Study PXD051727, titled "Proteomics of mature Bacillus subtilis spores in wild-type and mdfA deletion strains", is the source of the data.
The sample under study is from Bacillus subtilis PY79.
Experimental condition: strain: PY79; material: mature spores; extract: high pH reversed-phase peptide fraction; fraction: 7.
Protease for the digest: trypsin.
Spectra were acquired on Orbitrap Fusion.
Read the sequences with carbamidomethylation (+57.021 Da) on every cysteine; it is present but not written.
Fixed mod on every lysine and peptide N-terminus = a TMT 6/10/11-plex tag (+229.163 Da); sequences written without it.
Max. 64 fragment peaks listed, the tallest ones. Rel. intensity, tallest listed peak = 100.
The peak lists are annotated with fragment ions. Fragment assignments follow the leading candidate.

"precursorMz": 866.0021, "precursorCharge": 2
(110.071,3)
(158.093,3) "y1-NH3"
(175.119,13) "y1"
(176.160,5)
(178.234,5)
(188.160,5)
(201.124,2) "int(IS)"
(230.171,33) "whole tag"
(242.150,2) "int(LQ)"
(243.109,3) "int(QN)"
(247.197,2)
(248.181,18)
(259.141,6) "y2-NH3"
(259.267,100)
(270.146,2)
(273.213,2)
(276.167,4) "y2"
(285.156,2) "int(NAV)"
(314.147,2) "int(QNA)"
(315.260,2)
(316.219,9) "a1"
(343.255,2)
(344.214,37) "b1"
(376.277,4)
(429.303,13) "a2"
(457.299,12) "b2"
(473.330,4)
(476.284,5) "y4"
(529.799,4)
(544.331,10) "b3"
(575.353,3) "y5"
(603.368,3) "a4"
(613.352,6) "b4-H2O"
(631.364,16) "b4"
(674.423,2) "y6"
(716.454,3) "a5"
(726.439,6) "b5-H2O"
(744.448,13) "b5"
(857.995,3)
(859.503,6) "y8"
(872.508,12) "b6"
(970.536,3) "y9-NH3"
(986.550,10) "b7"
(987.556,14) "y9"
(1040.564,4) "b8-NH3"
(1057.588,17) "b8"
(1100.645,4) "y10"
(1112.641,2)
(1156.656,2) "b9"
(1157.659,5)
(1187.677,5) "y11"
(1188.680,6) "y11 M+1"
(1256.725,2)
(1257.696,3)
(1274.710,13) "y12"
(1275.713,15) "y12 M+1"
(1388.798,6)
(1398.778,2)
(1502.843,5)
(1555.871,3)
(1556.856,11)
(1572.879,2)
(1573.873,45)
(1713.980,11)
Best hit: NISSLQNAVVSITR (99%)
Mods: only the fixed ones; Formula: C71[13C]4H132N21[15N]O24; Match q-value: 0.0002; Species: Bacillus subtilis; Measured neutral mass: 1729.990 Da; Stretches of unproven order: S11-I12